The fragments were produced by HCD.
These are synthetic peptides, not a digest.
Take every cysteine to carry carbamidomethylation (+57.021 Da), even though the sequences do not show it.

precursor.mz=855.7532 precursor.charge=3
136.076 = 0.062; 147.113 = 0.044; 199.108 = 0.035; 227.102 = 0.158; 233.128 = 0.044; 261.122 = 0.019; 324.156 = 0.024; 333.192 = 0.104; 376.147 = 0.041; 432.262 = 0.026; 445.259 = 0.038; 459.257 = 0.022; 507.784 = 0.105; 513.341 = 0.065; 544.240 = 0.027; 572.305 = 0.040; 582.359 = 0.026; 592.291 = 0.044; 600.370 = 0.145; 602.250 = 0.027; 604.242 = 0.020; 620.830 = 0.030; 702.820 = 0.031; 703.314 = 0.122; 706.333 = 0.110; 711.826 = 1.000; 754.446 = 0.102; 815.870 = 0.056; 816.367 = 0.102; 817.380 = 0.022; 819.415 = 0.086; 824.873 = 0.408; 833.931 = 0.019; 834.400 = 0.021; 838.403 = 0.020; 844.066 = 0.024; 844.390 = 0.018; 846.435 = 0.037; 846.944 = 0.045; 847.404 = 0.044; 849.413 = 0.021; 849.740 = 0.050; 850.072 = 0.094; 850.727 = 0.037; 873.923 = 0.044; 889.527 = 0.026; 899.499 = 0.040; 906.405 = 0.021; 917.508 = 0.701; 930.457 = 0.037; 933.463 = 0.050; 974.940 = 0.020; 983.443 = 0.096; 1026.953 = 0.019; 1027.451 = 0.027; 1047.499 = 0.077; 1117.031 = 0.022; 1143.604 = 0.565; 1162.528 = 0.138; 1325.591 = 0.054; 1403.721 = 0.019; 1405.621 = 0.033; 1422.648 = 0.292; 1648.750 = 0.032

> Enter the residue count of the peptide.
It contains 22 residues.

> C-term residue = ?
Lysine, i.e. K.

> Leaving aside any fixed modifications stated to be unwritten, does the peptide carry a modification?
No reportable modification.

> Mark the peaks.
147.113 (y(1)); 333.192 (y(2)); 432.262 (y(3)); 592.291 (y(4)); 706.333 (y(5)); 819.415 (y(6)); 933.463 (y(7)); 1047.499 (y(8)); 1162.528 (y(9)); 1325.591 (y(10)); 1422.648 (y(11)); 711.826 (y(11)^2+); 1648.750 (y(13)); 824.873 (y(13)^2+); 906.405 (y(14)^2+); 983.443 (y(16)^2+); 1026.953 (y(17)^2+); 513.341 (b(5)); 600.370 (b(6)); 754.446 (b(8)); 917.508 (b(9)); 459.257 (b(9)^2+); 507.784 (b(10)^2+); 1143.604 (b(11)); 572.305 (b(11)^2+); 620.830 (b(12)^2+); 1403.721 (b(13)); 873.923 (b(16)^2+); 930.457 (b(17)^2+); 1117.031 (b(20)^2+); 1405.621 (y(11)-17); 702.820 (y(11)-18^2+); 703.314 (y(11)-17^2+); 815.870 (y(13)-18^2+); 816.367 (y(13)-17^2+); 582.359 (b(6)-18); 899.499 (b(9)-18); 849.740 (prec-18^3+); 850.072 (prec-17^3+); 199.108 (internal-PE-28); 227.102 (internal-PE); 233.128 (internal-YP-28); 261.122 (internal-YP); 324.156 (internal-PEP); 376.147 (internal-PYD); 544.240 (internal-PGYPE); 136.076 (imm(Y)); 1027.451 (y(17)^2+ isotope)

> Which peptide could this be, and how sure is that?
KGTILSPGYPEPYDNNLNCVWK
Confidence in the match: secure

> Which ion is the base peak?
m/z 711.826 is labelled y(11)^2+, which refers to the last 11 residues (PYDNNLNCVWK), charge 2+.

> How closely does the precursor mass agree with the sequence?
With a calculated m/z of 855.7529, the error comes to +0.3 ppm.

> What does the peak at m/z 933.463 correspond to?
m/z 933.463 is assigned as y(7), that is, the last 7 residues (NLNCVWK), charge 1+.